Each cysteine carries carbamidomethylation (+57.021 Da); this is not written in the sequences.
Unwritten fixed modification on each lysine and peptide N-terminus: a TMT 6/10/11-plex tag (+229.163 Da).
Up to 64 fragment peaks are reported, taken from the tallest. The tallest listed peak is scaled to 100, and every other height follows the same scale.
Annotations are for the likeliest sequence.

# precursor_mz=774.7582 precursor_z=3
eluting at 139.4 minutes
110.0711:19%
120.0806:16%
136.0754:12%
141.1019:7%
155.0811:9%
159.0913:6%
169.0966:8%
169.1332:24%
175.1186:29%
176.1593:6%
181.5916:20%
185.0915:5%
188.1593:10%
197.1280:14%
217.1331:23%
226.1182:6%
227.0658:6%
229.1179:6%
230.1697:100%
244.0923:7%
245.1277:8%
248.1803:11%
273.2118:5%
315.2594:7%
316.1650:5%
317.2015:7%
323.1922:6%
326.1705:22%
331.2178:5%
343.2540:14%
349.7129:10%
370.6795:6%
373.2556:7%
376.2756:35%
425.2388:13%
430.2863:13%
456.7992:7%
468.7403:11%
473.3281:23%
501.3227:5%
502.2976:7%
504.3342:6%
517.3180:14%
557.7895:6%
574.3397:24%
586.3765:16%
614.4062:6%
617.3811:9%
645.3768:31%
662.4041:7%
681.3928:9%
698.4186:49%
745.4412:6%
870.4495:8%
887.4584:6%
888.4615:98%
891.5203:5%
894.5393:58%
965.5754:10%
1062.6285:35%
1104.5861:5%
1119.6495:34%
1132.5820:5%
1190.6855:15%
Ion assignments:
120.0806 immonium F
141.1019 internal PA-CO
155.0811 internal GP
169.0966 internal PA
169.1332 internal PV-CO
175.1186 y1
197.1280 internal PV
217.1331 internal PF-CO
226.1182 internal AGP
229.1179 internal VE
230.1697 cleaved tag
244.0923 internal QD
245.1277 internal PF
316.1650 internal PFA
317.2015 b1
326.1705 internal PVE
349.7129 y6 2+
373.2556 y3
425.2388 internal VPVE
430.2863 b2
502.2976 y4
517.3180 b3
574.3397 b4
617.3811 a5
645.3768 b5
681.3928 y6-NH3
698.4186 y6
870.4495 b7-H2O
888.4615 b7
894.5393 y8
965.5754 y9
1062.6285 y10
1104.5861 a9
1119.6495 y11
1132.5820 b9
1190.6855 y12
Top hit: SLSGAQDPFAGPAPVPVEVVR
Certainty: confident, 99%
Modifications: only the fixed ones
Theoretical neutral mass: 2321.2582 Da
Precursor error: -2.4 ppm
Bond coverage: 15 of 20
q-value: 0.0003
Order taken from the database: Q6-D7, P8-F9, P14-V15, P16-V17

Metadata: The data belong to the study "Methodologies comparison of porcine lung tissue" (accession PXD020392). Taxon: Sus scrofa domesticus. Experimental condition: material: lung tissue; tmt mix: control and hydrogen sulfide inhalation lung samples; fraction: fraction 4. Protease: trypsin. MS2 spectra: HCD, acquired on Orbitrap Fusion Lumos.